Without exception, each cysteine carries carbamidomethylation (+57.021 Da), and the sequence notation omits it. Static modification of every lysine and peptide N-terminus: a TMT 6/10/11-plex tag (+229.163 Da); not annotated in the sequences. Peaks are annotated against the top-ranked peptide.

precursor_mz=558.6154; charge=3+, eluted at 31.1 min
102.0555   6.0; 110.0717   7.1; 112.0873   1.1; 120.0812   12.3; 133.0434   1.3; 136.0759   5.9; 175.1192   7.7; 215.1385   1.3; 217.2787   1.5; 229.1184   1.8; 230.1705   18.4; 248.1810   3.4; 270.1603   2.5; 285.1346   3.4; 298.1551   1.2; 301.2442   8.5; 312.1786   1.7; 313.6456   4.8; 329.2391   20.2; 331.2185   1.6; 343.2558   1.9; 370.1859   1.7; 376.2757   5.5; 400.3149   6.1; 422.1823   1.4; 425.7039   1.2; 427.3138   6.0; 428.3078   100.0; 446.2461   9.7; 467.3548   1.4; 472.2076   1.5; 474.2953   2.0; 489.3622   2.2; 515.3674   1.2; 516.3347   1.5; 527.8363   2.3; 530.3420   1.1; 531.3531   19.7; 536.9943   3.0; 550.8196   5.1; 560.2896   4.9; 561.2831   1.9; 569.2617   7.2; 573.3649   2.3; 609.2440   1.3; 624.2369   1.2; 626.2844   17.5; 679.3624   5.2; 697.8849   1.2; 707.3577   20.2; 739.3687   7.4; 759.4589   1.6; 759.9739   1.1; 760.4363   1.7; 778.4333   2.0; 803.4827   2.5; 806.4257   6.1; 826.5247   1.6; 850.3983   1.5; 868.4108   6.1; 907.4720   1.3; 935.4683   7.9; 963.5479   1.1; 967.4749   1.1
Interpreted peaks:
102.0555: Imm-E
110.0717: Imm-H
112.0873: Imm-R-NH3
120.0812: Imm-F
133.0434: Imm-C(cam)
175.1192: y1
230.1705: intact tag
285.1346: y4++
312.1786: y2
313.6456: y5++
331.2185: b1
370.1859: y6++
425.7039: y7-H2O++
446.2461: b2
472.2076: y3
560.2896: b4
569.2617: y4
626.2844: y5
679.3624: a5
707.3577: b5
739.3687: y6
778.4333: a6
806.4257: b6
850.3983: y7-H2O
868.4108: y7
907.4720: a7
935.4683: b7
967.4749: y8
Proposed peptide: TN[Deamidated]GGFVELGPCHR
Estimated probability: 99%
Share of listed intensity explained: 43% | Backbone bonds with an ion: 11 of 12 | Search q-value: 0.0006 | Residues the ladder does not order: none

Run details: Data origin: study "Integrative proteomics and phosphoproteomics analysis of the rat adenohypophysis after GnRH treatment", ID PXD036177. Species: Rattus norvegicus. Sample details: material: adenohypophysis; multiplexed conditions: negative control and GnRH (gonadorelin) treated. Enzyme used for proteolysis: trypsin. Fragmentation was carried out by HCD, with Q Exactive HF as the instrument.